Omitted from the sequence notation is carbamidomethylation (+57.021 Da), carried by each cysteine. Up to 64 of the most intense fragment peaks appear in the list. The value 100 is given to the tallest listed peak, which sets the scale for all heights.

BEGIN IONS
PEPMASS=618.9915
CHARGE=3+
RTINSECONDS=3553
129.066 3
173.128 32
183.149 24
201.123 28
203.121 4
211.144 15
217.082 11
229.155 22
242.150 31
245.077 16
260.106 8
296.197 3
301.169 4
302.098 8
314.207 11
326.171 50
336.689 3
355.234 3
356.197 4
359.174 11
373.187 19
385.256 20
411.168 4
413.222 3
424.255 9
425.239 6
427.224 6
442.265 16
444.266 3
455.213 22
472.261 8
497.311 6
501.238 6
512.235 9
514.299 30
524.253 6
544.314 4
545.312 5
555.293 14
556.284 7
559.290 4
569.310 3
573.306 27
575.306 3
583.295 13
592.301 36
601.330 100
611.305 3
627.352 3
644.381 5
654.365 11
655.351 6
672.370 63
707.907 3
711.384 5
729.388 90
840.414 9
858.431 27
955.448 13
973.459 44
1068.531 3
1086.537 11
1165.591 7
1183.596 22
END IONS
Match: SLLQMVPLDEGASERPL
Posterior probability: 99%
Next best: none
Molecular formula: C80H135N21O27S
Theoretical neutral mass: 1853.9557 Da
Error: -1.6 ppm
Share of listed intensity explained: 90%
Protein: Inositol polyphosphate 5-phosphatase OCRL (OCRL, Q01968)
Residues: 716-732
Protein's organism: Homo sapiens
Order not fixed by the main ion series: S1-L2, P16-L17
Matched peaks:
y5+: 601.330
y7+: 729.388
b6+: 672.370
int(PLD): 326.171
y9+: 973.459
y11++: 592.301
a2+: 173.128
int(LQ): 242.150
y4+: 514.299
b2+: 201.123
y8+: 858.431
b5+: 573.306
y2+: 229.155
int(PLDE): 455.213
b11+: 1183.596
y3+: 385.256
int(DE): 245.077
b4+: 442.265
y2-H2O+: 211.144
b5-H2O+: 555.293
y9-H2O+: 955.448
y11-H2O++: 583.295
b6-H2O+: 654.365
y10+: 1086.537
b3+: 314.207
int(QMV): 359.174
int(SE): 217.082
y8-H2O+: 840.414
b4-H2O+: 424.255
int(PLDEG): 512.235
int(DEG): 302.098
int(QM): 260.106
int(LQMV): 472.261
b5-NH3+: 556.284
b11-H2O+: 1165.591
b6-NH3+: 655.351
b4-NH3+: 425.239
a6+: 644.381
y7-H2O+: 711.384
a5+: 545.312
y7-H2O++: 356.197
y5++: 301.169
y6++: 336.689
y10-H2O+: 1068.531
b3-H2O+: 296.197
int(LLQ): 355.234
int(GA): 129.066

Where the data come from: Biological source: Homo sapiens. Precursors were fragmented using HCD.